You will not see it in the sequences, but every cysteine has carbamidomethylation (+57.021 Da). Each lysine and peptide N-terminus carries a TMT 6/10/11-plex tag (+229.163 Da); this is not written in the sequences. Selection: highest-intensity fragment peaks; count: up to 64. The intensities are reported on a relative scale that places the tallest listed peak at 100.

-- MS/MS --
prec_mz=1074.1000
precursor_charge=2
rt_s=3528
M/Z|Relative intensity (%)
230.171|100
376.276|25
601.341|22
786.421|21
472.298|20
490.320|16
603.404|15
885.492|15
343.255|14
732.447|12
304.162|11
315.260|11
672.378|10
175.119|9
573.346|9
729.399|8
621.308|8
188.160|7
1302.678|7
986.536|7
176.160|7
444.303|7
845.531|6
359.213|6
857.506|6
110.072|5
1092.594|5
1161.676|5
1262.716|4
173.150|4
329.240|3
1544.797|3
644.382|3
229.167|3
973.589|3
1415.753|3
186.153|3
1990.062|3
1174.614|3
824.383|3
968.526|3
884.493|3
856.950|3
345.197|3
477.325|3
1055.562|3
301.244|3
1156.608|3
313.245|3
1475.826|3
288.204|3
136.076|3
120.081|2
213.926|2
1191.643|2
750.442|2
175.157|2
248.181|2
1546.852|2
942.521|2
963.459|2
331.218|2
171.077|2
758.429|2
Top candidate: LEEAGGVTSTQIELNK
Confidence: 0.90
Modifications: only the fixed ones
Theoretical neutral mass: 2146.1887 Da
Mass error: -1.5 ppm
Bond coverage: 14 of 15
Measured neutral mass: 2146.185 Da
Identified fragments:
230.171: cleaved tag
315.260: a1
343.255: b1
376.276: y1
444.303: a2
472.298: b2
490.320: y2
573.346: a3
601.341: b3
603.404: y3
644.382: a4
672.378: b4
729.399: b5
732.447: y4
758.429: a6
786.421: b6
845.531: y5
885.492: b7
968.526: b8-H2O
973.589: y6
986.536: b8
1055.562: b9-H2O
1156.608: b10-H2O
1161.676: y8
1174.614: b10
1262.716: y9
1302.678: b11
1415.753: b12
1475.826: y12
1544.797: b13

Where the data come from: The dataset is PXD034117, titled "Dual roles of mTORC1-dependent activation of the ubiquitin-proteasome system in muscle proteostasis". Species of origin: Mus musculus. Conditions of this sample: material: skeletal muscle. Digestion of the proteins employed trypsin. Data acquired on Q Exactive HF.